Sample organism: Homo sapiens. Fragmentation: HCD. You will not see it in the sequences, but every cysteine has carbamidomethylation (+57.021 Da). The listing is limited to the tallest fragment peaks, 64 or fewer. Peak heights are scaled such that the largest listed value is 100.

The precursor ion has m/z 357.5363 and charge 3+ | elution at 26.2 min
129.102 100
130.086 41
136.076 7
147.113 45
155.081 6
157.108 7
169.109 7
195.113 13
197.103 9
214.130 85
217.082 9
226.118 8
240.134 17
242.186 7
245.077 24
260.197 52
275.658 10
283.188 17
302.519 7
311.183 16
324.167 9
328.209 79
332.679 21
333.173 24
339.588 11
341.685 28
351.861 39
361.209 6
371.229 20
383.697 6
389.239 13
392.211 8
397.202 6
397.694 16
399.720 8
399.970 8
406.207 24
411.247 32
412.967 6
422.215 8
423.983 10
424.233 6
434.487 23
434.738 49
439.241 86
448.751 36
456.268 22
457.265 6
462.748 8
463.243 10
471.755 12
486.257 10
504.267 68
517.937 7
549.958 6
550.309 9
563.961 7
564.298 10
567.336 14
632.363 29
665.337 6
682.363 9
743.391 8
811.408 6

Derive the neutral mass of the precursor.
Taking the proton mass 1.00728 off the m/z and then multiplying by 3 gives 1069.587 Da.

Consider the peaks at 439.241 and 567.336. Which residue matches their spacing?
The distance between the peaks is 128.095, which fits the residue mass of lysine (K), 128.095.

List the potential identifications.
RGPQKDELK
ID confidence: very strong, 99%

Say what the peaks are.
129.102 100 y1-H2O
130.086 41 y1-NH3
136.076 7 n/a
147.113 45 y1
155.081 6 int. GP
157.108 7 n/a
169.109 7 n/a
195.113 13 n/a
197.103 9 b2-NH3
214.130 85 b2
217.082 9 int. DE-CO
226.118 8 int. PQ
240.134 17 n/a
242.186 7 y2-H2O
245.077 24 int. DE
260.197 52 y2
275.658 10 b5-NH3^2
283.188 17 a3
302.519 7 n/a
311.183 16 b3
324.167 9 n/a
328.209 79 n/a
332.679 21 b6-H2O^2
333.173 24 b6-NH3^2
339.588 11 n/a
341.685 28 b6^2
351.861 39 precursor-NH3^3
361.209 6 n/a
371.229 20 y3-H2O
383.697 6 n/a
389.239 13 y3
392.211 8 n/a
397.202 6 b7-H2O^2
397.694 16 b7-NH3^2
399.720 8 n/a
399.970 8 n/a
406.207 24 b7^2
411.247 32 a4
412.967 6 n/a
422.215 8 b4-NH3
423.983 10 n/a
424.233 6 n/a
434.487 23 n/a
434.738 49 n/a
439.241 86 b4
448.751 36 n/a
456.268 22 n/a
457.265 6 n/a
462.748 8 b8^2
463.243 10 n/a
471.755 12 n/a
486.257 10 y4-H2O
504.267 68 y4
517.937 7 n/a
549.958 6 n/a
550.309 9 b5-NH3
563.961 7 n/a
564.298 10 n/a
567.336 14 b5
632.363 29 y5
665.337 6 b6-NH3
682.363 9 b6
743.391 8 y6-NH3
811.408 6 b7

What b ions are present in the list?
b2, b3, b4, b5, b6, b7 and b8.

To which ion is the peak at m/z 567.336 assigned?
Assignment for m/z 567.336: b5, i.e. the first 5 residues (RGPQK), charge 1+.